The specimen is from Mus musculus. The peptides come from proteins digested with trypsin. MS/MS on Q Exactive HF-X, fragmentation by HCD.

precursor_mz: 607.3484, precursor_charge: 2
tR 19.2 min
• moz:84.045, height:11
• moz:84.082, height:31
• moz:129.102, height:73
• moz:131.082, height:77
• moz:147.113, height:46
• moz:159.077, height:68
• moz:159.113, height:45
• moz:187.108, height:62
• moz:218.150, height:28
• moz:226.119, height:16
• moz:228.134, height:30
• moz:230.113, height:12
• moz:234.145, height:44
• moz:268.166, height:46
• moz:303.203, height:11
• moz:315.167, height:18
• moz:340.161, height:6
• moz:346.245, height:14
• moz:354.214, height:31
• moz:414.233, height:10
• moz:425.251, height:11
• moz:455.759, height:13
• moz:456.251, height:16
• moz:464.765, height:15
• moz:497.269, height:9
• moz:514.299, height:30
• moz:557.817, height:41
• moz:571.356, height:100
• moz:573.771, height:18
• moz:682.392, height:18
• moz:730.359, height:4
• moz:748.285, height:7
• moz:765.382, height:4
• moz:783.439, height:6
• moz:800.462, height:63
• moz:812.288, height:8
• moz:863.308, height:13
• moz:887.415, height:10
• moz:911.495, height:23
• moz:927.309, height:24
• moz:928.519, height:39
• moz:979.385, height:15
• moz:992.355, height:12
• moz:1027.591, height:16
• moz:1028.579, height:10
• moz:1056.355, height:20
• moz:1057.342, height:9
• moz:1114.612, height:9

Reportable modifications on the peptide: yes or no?
None to report.

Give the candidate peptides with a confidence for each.
  VSVQTQPQKAK - 99%

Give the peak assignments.
y5 at 571.36, y1-H2O at 129.10, y7 at 800.46, b2 at 187.11, b3-H2O at 268.17, y1 at 147.11, a2 at 159.11, y10 2+ at 557.82, y8 at 928.52, imm K-NH3 at 84.08, PQK internal at 354.21, VQ internal at 228.13, y9 2+ at 514.30, y2 at 218.15, y8-NH3 at 911.50, y6-NH3 at 682.39, SVQ internal at 315.17, y9 at 1027.59, QP internal at 226.12, y8-NH3 2+ at 456.25, y8 2+ at 464.77, y3 at 346.25, y8-H2O 2+ at 455.76, QT internal at 230.11, imm Q-NH3 at 84.05, PQKA internal at 425.25, b4 at 414.23, b5-H2O at 497.27, y7-NH3 at 783.44

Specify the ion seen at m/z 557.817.
The peak at m/z 557.817 comes from y10 2+, that is, the last 10 residues (SVQTQPQKAK), charge 2+.

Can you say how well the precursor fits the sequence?
-0.3 ppm, based on a calculated m/z of 607.3486.

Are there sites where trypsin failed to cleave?
1 missed: after K9.

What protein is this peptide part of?
BRCA1-associated RING domain protein 1 (Bard1, O70445), residues 153 to 163.